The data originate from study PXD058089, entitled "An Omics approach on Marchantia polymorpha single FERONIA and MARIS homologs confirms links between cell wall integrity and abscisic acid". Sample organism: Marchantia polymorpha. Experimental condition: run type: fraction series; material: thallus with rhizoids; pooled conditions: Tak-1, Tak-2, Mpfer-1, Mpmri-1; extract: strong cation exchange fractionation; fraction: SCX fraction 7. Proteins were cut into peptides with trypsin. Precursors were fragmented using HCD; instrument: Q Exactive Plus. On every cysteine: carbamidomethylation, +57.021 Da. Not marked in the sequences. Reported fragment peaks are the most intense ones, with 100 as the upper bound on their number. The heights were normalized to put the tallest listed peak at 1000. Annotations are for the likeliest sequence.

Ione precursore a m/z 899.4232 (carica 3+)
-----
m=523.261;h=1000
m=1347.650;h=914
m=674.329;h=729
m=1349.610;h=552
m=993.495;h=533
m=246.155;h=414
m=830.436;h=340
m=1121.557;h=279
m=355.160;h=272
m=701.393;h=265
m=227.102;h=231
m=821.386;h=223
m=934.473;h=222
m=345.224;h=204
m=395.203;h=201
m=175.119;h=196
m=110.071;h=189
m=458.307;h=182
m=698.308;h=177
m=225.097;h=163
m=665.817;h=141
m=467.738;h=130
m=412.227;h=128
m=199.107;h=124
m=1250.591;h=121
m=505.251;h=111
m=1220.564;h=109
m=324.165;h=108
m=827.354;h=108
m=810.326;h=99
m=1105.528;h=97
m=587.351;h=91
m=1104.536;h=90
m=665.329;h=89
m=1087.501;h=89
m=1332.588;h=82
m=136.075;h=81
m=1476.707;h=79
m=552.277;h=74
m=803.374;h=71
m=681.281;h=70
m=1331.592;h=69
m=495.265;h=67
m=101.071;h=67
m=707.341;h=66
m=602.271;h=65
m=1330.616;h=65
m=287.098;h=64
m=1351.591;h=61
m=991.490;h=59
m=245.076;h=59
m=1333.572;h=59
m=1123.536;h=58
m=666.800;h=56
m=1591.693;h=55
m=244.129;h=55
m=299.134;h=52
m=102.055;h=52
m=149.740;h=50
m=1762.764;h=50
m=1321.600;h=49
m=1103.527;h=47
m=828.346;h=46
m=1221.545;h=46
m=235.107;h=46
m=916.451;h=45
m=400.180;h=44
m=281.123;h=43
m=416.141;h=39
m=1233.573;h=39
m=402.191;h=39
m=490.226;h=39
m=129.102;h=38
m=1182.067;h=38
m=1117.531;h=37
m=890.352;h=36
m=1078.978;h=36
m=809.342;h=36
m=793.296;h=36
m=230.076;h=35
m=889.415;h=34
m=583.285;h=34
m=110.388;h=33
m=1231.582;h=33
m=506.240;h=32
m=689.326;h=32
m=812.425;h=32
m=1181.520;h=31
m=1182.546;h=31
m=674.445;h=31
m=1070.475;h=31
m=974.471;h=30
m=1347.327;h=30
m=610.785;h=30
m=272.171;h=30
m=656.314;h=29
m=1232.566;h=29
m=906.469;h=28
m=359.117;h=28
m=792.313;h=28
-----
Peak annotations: 523.261 is b5, 1347.650 is y11, 674.329 is y11(2+), 1349.610 is b13, 993.495 is y8, 246.155 is y2, 830.436 is y7, 1121.557 is y9, 355.160 is internal PEQ, 701.393 is y6, 227.102 is internal EP, 821.386 is b8, 934.473 is b9, 345.224 is y3, 395.203 is b4, 175.119 is y1, 110.071 is immonium H, 458.307 is y4, 225.097 is b2, 665.817 is y11-NH3(2+), 467.738 is b9(2+), 199.107 is internal EP-CO, 1250.591 is y10, 505.251 is b5-H2O, 1220.564 is b12, 324.165 is b3, 1105.528 is b11, 587.351 is y5, 1104.536 is y9-NH3, 665.329 is y11-H2O(2+), 1087.501 is y19(2+), 1332.588 is b13-NH3, 136.075 is immonium Y, 1476.707 is y12, 552.277 is y9-H2O(2+), 803.374 is b8-H2O, 1331.592 is b13-H2O, 495.265 is a5, 101.071 is immonium Q, 707.341 is b7, 602.271 is b12-NH3(2+), 1330.616 is y11-NH3, 287.098 is internal GND, 991.490 is b10, 245.076 is internal DE, 666.800 is b13-NH3(2+), 299.134 is internal PSN, 102.055 is immonium E, 1762.764 is y15, 916.451 is b9-H2O, 400.180 is internal LGND, 281.123 is internal PSN-H2O, 416.141 is internal GNDE, 1233.573 is y10-NH3, 402.191 is b8-H2O(2+), 1078.978 is y19-NH3(2+), 230.076 is internal ND, 583.285 is internal PSNLGN, 506.240 is b5-NH3, 689.326 is b7-H2O, 812.425 is y7-H2O, 974.471 is b10-NH3, 610.785 is b12(2+), 359.117 is internal NDE
Leading candidate: HSVAQPSNLGNDEPEQYENELVAR
Confidence: 0.99
Modified residues: none
Calculated monoisotopic mass: 2695.2474 Da
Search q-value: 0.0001
From protein: Transcription termination factor MTERF4, chloroplastic (AXG93_2782s1120, A0A176WQW9)
Location: 139-162